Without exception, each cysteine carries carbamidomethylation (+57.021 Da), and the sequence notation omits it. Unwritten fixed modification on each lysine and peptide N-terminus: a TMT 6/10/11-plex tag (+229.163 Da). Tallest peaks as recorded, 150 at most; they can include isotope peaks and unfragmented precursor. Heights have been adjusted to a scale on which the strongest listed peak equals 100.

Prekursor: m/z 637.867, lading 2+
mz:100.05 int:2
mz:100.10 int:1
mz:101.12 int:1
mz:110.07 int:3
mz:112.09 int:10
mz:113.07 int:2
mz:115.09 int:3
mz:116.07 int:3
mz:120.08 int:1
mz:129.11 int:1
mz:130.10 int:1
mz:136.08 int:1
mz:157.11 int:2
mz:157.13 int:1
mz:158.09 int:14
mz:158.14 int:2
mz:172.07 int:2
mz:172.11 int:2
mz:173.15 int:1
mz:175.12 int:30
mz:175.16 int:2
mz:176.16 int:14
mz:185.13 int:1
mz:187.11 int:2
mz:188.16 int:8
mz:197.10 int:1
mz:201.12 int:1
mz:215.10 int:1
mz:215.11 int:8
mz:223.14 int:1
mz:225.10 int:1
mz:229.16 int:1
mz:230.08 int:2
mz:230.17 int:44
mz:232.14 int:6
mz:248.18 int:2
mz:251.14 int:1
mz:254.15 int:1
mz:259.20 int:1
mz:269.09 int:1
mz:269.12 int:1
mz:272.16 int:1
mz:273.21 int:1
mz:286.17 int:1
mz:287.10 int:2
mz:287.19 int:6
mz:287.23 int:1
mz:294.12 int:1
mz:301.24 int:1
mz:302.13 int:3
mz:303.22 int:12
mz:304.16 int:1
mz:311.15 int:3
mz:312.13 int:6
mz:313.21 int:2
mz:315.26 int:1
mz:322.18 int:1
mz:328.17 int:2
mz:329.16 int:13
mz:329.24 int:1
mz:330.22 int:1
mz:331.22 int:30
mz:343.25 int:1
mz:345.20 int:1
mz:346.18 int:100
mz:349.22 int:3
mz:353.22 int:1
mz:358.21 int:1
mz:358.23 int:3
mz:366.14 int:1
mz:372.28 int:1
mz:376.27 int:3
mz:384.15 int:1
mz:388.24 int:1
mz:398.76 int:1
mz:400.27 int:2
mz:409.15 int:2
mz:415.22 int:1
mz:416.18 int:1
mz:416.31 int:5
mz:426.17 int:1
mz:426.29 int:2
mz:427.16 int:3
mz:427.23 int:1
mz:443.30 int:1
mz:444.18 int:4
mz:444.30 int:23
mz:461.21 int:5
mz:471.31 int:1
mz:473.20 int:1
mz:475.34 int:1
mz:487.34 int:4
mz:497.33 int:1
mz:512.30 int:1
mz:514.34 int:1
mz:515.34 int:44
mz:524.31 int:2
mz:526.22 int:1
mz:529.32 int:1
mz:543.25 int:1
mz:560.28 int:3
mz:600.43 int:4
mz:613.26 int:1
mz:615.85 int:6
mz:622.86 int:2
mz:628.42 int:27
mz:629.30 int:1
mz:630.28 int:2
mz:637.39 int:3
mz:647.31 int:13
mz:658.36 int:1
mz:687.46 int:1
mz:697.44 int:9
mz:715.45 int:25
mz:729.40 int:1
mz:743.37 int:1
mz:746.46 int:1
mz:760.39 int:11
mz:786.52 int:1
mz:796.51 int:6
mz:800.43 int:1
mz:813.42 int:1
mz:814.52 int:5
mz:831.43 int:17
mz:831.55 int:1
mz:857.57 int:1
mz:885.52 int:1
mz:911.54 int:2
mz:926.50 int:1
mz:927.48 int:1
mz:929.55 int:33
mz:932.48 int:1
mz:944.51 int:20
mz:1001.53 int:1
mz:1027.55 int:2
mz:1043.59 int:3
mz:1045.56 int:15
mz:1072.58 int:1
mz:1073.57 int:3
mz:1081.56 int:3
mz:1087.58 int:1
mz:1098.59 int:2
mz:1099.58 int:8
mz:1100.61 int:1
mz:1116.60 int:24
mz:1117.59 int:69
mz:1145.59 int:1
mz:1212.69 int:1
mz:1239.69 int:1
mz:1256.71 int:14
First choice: TLAISVDNGR [99%]
Modified residues: only the fixed ones
Formula: C51[13C]4H96N15[15N]O18
Monoisotopic mass: 1273.7193 Da
Share of listed intensity explained: 67%
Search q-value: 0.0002
Annotation:
112.09	R-17 immonium
129.11	R immonium
157.11	y1-18
157.13	LA-28 internal
158.09	y1-17
172.07	NG internal
175.12	y1
185.13	LA internal
187.11	SV internal
201.12	IS internal
215.10	VD internal
215.11	y2-17
230.08	DN internal
230.17	whole tag
232.14	y2
254.15	AIS-18 internal
272.16	AIS internal
287.10	DNG internal
302.13	SVD internal
303.22	a1
328.17	y3-18
329.16	y3-17
331.22	b1
346.18	y3
415.22	ISVD internal
416.18	SVDN internal
416.31	a2
426.29	b2-18
444.18	y4-17
444.30	b2
461.21	y4
487.34	a3
497.33	b3-18
515.34	b3
543.25	y5-17
560.28	y5
600.43	a4
628.42	b4
629.30	y6-18
630.28	y6-17
647.31	y6
687.46	a5
697.44	b5-18
715.45	b5
743.37	y7-17
760.39	y7
786.52	a6
796.51	b6-18
813.42	y8-18
814.52	b6
831.43	y8
911.54	b7-18
926.50	y9-18
929.55	b7
944.51	y9
1043.59	b8
1100.61	b9

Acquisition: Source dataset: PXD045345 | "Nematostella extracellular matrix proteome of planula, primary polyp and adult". The sample under study is from Nematostella vectensis. Conditions of this sample: material: decellularized mesoglea (extracellular matrix). The peptides result from digestion with trypsin. Acquisition instrument: Q Exactive.